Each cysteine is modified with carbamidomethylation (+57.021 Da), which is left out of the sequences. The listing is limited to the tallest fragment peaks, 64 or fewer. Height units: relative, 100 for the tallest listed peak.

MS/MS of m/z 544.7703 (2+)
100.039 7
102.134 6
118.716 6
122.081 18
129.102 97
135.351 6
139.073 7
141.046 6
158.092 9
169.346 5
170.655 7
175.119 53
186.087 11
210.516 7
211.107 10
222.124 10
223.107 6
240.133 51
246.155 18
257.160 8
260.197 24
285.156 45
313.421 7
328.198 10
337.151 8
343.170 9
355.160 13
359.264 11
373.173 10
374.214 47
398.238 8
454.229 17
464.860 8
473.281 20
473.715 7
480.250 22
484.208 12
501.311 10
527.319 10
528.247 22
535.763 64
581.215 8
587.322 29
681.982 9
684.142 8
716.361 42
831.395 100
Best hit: EKDENVQAR
Confidence: high
Calculated mass: 1087.5258 Da; Mass error: +0.2 ppm; Matched intensity: 53%; Cleavages seen: 8 of 8; Stretches of unproven order: none
Interpreted peaks: y1-NH3 = 158.092 | y1 = 175.119 | b2-H2O = 240.133 | y2 = 246.155 | b3-H2O = 355.160 | b3 = 373.173 | y3 = 374.214 | y4 = 473.281 | y8++ = 480.250 | b4-H2O = 484.208 | parent-H2O++ = 535.763 | y5 = 587.322 | y6 = 716.361 | y7 = 831.395

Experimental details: This sample is of Marchantia polymorpha origin. Sample details: run type: fraction series; material: thallus with rhizoids; pooled conditions: Tak-1, Tak-2, Mpfer-1, Mpmri-1; extract: strong cation exchange fractionation; fraction: SCX fraction 6. Cleaved with trypsin. MS instrument: Q Exactive Plus | fragmentation: HCD.